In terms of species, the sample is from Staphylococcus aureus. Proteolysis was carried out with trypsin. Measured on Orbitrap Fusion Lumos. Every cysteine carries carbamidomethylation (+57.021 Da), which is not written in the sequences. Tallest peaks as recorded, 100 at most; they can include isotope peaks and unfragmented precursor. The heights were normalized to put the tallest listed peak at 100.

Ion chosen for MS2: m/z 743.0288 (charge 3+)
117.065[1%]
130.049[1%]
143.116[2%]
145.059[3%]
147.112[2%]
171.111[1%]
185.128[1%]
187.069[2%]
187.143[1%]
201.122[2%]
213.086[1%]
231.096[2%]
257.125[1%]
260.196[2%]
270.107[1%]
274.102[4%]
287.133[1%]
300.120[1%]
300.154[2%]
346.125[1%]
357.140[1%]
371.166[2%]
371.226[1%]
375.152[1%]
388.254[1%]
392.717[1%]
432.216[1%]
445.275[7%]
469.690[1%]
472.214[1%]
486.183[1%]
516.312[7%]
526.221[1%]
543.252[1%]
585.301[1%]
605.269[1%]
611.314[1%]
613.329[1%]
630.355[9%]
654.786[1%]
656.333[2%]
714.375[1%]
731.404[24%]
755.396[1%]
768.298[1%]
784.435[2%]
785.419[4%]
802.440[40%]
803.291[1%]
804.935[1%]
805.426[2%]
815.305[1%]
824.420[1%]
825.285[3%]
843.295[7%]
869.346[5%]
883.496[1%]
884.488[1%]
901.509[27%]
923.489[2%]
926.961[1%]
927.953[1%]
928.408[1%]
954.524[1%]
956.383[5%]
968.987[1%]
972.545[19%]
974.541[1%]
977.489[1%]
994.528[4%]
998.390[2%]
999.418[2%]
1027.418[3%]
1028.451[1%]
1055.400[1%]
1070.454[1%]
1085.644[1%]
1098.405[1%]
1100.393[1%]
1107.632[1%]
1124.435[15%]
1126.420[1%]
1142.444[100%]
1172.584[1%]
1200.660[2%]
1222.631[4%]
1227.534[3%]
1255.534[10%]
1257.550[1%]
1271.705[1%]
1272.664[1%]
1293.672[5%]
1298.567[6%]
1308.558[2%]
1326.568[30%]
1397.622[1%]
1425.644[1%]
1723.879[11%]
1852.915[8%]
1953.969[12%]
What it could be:
1. SGETEDTTIADIAVATNAGQIK plus a sodium ion in place of a proton (+21.982 Da), site not determined [0.90]
Organism: Staphylococcus aureus
Neutral mass: 2226.065 Da
Fragment assignments:
a2 117.065
int AV-CO 143.116
b2 145.059
y1 147.112
int AV 171.111
int IA 185.128
int GE 187.069
int ET-H2O 213.086
int ET 231.096
int AGQ 257.125
y2 260.196
b3 274.102
int ATN 287.133
int IAD 300.154
b4-H2O 357.140
int NAGQ 371.166
y3-NH3 371.226
b4 375.152
y3 388.254
y8-H2O(2+) 392.717
y4 445.275
b5-H2O 486.183
y5 516.312
y6-NH3 613.329
y6 630.355
y7-NH3 714.375
y7 731.404
y8-H2O 784.435
y8-NH3 785.419
y8 802.440
a8 815.305
b8-H2O 825.285
b8 843.295
y9-H2O 883.496
y9-NH3 884.488
y9 901.509
y18(2+) 926.961
y10-H2O 954.524
b9 956.383
y19-NH3(2+) 968.987
y10 972.545
y19(2+) 977.489
a10 999.418
b10 1027.418
b11-H2O 1124.435
b11 1142.444
y12 1200.660
a12 1227.534
b12 1255.534
y13 1271.705
a13 1298.567
b13-H2O 1308.558
b13 1326.568
b14 1425.644
y17 1723.879
y18 1852.915
y19 1953.969